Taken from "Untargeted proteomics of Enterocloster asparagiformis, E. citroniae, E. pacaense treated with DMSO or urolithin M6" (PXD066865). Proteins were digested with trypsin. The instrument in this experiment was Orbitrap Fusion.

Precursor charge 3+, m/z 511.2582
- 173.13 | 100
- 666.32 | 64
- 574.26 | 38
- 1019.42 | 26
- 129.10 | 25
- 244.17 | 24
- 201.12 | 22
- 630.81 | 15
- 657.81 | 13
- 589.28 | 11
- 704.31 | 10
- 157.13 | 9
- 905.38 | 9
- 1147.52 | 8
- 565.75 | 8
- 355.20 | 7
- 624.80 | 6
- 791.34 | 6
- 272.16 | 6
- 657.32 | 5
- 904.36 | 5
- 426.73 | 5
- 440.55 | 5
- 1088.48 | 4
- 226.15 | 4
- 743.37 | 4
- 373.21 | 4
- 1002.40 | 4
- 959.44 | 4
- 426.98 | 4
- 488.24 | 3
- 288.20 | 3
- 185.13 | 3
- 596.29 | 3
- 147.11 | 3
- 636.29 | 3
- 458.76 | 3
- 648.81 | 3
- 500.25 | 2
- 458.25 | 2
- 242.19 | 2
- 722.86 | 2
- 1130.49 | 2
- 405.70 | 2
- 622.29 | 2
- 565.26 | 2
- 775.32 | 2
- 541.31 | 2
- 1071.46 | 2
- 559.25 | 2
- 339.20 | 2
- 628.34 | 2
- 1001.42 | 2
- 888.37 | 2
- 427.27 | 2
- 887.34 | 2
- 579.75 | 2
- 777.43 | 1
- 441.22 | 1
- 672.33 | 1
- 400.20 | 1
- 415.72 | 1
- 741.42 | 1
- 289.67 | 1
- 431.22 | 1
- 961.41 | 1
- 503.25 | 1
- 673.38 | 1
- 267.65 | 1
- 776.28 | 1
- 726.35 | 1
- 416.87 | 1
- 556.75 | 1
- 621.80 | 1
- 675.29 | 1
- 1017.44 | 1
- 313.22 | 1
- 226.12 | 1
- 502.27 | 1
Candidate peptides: {"SLAIKNNSDTDEPK": 0.99}
Formula: C63H106N18O26; Calculated mass: 1530.7526 Da; Backbone bonds with an ion: 13 of 13; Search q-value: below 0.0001; Precursor neutral mass: 1530.753 Da; Stretches of unproven order: none
Annotated peaks: 129.10 y1-H2O, 147.11 y1, 157.13 int(LA-CO), 173.13 a2, 185.13 int(LA), 201.12 b2, 226.15 y2-H2O, 242.19 int(IK), 244.17 y2, 272.16 b3, 313.22 int(AIK), 355.20 y3-H2O, 373.21 y3, 427.27 int(AIKN), 488.24 y4, 565.26 y10-H2O++, 565.75 y10-NH3++, 574.26 y10++, 589.28 y5, 621.80 y11-H2O++, 622.29 y11-NH3++, 630.81 y11++, 636.29 b12-NH3++, 657.32 y12-H2O++, 657.81 y12-NH3++, 666.32 y12++, 704.31 y6, 722.86 y13++, 741.42 b7, 791.34 y7, 905.38 y8, 1001.42 y9-H2O, 1002.40 y9-NH3, 1019.42 y9, 1130.49 y10-NH3, 1147.52 y10